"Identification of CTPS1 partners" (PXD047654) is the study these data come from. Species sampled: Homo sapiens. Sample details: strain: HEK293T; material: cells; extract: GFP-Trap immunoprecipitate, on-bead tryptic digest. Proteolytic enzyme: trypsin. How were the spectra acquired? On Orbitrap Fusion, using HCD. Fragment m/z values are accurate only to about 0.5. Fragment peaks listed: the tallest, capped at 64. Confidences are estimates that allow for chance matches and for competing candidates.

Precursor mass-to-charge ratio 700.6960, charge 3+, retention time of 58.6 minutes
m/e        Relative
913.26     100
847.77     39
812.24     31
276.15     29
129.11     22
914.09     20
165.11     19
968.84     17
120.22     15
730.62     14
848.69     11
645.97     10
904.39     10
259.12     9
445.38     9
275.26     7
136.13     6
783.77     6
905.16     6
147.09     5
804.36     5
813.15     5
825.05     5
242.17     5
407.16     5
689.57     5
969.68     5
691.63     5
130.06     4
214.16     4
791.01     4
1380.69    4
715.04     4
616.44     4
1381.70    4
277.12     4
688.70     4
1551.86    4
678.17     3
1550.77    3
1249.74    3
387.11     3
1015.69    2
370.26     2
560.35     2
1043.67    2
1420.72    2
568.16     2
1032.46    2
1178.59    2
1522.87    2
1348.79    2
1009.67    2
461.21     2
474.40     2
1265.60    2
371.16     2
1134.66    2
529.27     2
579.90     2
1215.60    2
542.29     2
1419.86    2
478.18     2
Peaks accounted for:
| m/z | ion |
|---|---|
| 120.22 | immonium F |
| 129.11 | y1-H2O |
| 136.13 | immonium Y |
| 147.09 | y1 |
| 259.12 | b2-NH3 |
| 275.26 | y2 |
| 276.15 | b2 |
| 370.26 | y3-H2O |
| 407.16 | b3 |
| 445.38 | y4 |
| 478.18 | b4 |
| 560.35 | y5 |
| 730.62 | y13²⁺ |
| 812.24 | y14²⁺ |
| 847.77 | y15²⁺ |
| 913.26 | y16²⁺ or b16²⁺ |
| 1032.46 | y9 |
Interpretation: FQMAYSNLLRANMDGLKK
Match probability: 99%
Competing matches: none close
PTMs: none
Chemical formula: C92H150N26O26S2
Mass error: +0.3 ppm
Share of listed intensity explained: 58%
Source protein: Signal recognition particle 14 kDa protein (SRP14, P37108)
Taxon: Homo sapiens
Order not shown by the fragments: F1-Q2, S6-L9, R10-M13, G15-L16